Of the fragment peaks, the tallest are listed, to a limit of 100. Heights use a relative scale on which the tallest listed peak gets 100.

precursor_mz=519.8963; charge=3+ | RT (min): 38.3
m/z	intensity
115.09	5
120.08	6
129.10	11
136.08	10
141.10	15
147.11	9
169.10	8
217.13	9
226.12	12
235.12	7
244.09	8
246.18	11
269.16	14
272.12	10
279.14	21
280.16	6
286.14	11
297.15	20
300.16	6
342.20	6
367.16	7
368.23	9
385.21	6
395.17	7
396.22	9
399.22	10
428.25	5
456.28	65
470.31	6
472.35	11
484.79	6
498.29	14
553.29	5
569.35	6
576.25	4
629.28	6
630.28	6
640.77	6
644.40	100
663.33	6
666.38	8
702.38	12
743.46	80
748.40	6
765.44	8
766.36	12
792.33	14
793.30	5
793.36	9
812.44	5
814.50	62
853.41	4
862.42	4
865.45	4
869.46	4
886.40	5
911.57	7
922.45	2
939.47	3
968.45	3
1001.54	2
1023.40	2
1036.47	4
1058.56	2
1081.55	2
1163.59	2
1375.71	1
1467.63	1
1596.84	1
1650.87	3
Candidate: DAAHPHYPFNEPY
P(correct): 0.90
Mods: none | Formula: C73H92N18O21 | Theoretical neutral mass: 1556.6684 Da | Matched intensity: 10% | Measured neutral mass: 1556.667 Da
Annotated peaks: 120.08 [imm F]; 136.08 [imm Y]; 279.14 [y2]; 395.17 [b4]; 629.28 [b6]; 766.36 [y6]; 792.33 [b7]; 1036.47 [b9]

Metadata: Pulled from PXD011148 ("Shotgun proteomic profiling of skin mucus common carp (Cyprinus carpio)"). Species of origin: Cyprinus carpio. The study examines how common carp skin mucus proteins change after exposure to the ciliate parasite Ichthyophthirius multifiliis. Fish were exposed by cohabitation with naturally infected gourami, and their skin mucus was sampled at 1 and 9 days post-exposure, alongside non-exposed controls (3 fish per group). Conditions of this sample: material: skin mucus; treatment: non-exposed control; group: non-exposed control. For digestion, trypsin was used. The instrument used was TripleTOF 5600.